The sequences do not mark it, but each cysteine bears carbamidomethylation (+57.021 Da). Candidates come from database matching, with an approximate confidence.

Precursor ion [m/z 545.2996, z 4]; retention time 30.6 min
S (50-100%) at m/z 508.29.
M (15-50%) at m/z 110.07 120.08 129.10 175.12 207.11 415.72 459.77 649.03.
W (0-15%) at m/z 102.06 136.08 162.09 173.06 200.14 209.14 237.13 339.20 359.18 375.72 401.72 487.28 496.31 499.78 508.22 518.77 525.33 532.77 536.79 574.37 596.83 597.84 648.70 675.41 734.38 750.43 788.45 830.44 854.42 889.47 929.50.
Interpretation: FSPHRPDNLVPPAPQPPRR - fairly confident
Formula: C98H152N32O25
Error: +4.0 ppm
Share of listed intensity explained: 60%
Bond coverage: 7 of 18
Species: Homo sapiens
Residues whose order the peaks leave open: F1-S2, P3-L9, P12-A13, P14-Q15, P16-R18
Fragment ions: {"508.29": "y9^2+", "110.07": "imm. H", "120.08": "imm. F", "459.77": "y8^2+", "207.11": "a2", "175.12": "y1", "649.03": "y17^3+ M+1", "375.72": "y6^2+", "339.20": "y9^3+", "532.77": "b9^2+", "648.70": "y17^3+", "499.78": "y9-17^2+", "525.33": "y4", "750.43": "y6"}

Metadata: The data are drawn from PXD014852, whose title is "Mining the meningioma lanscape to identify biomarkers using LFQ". Biological source: Homo sapiens. The sample: material: brain tumor tissue; clinical group: meningioma. enzyme=trypsin. Instrument and fragmentation method: Q Exactive, HCD.